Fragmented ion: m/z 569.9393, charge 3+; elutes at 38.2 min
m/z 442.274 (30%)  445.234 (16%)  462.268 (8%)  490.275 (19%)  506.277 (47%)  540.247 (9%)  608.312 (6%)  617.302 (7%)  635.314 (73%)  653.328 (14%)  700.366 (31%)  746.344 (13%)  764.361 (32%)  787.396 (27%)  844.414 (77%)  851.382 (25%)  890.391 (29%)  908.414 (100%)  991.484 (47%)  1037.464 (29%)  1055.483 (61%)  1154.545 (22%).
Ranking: {"ALAAYYFGSEEAM(+15.99)IR": "confident"}
Modifications: oxidation on M13 | Formula: C77H114N18O24S | Monoisotopic mass: 1706.7974 Da | Intensity explained: 96% | Cleavages seen: 7 of 14 | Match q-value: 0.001 | Measured neutral mass: 1706.796 Da | Residues whose order the peaks leave open: A1-Y5, A12-R15
Ion assignments:
m/z 442.274 (30%) [y4-CH4SO]  445.234 (16%) [none]  462.268 (8%) [a5]  490.275 (19%) [b5]  506.277 (47%) [y4]  540.247 (9%) [none]  608.312 (6%) [none]  617.302 (7%) [y5-H2O]  635.314 (73%) [y5]  653.328 (14%) [b6]  700.366 (31%) [y6-CH4SO]  746.344 (13%) [y6-H2O]  764.361 (32%) [y6]  787.396 (27%) [y7-CH4SO]  844.414 (77%) [y8-CH4SO]  851.382 (25%) [y7]  890.391 (29%) [y8-H2O]  908.414 (100%) [y8]  991.484 (47%) [y9-CH4SO]  1037.464 (29%) [y9-H2O]  1055.483 (61%) [y9]  1154.545 (22%) [y10-CH4SO].

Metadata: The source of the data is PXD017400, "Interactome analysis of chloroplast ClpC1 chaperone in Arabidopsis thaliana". The biological source of the sample is Arabidopsis thaliana. Experimental condition: material: rosette leaf, StrepTactin affinity eluate. Protease for the digest: trypsin. The instrument in this experiment was Q Exactive.